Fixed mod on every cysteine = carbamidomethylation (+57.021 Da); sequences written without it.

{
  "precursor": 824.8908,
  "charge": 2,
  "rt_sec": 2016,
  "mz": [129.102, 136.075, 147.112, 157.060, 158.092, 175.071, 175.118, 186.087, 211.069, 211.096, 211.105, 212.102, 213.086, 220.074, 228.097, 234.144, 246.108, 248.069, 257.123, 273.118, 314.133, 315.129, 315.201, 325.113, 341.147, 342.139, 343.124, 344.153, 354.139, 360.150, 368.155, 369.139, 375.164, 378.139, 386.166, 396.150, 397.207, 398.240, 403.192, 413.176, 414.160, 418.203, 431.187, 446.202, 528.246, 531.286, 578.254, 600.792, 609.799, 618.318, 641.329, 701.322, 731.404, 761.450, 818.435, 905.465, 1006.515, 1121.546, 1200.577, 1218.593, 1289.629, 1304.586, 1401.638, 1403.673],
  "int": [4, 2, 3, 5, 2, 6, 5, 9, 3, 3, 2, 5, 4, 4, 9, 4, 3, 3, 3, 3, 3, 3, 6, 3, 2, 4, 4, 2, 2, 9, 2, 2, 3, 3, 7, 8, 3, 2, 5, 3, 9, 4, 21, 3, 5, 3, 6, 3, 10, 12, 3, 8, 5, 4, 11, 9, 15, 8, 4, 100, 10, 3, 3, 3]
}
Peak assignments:
  175.118 y1 +R
  418.203 y3 +NE
  531.286 y4 +L
  618.318 y5 +S
  731.404 y6 +L
  818.435 y7 +S
  905.465 y8 +S
  1006.515 y9 +T
  1121.546 y10 +D
  1218.593 y11 +P
  609.799 y11 2+
  1289.629 y12 +A
  1403.673 y13 +N
  175.071 b2 +SS
  246.108 b3 +A
  360.150 b4 +N
  431.187 b5 +A
  158.092 y1-NH3
  1200.577 y11-H2O
  600.792 y11-H2O 2+
  157.060 b2-H2O
  228.097 b3-H2O
  342.139 b4-H2O
  343.124 b4-NH3
  413.176 b5-H2O
  414.160 b5-NH3
  403.192 a5
  186.087 internal AN
  213.086 internal PD
  257.123 internal ANA
  273.118 internal SAN
  314.133 internal PDT
  344.153 internal SANA
Assignment: SSANAPDTSSLSLNER (confidence 0.99)
PTMs: none
Formula: C65H109N21O29
Calculated monoisotopic mass: 1647.7700 Da
Matched intensity: 73%
Protein match: Uncharacterized protein LOC116306015 (LOC116306015, A0A6P8J189)
Neutral mass: 1647.767 Da
Order not shown by the fragments: N14-E15

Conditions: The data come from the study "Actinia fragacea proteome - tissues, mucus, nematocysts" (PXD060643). Sample organism: Actinia fragacea. Experimental condition: material: nematocysts; extract: SDT buffer protein extract, trypsin digest. The protease used was trypsin. The mass spectrometer was Q Exactive HF.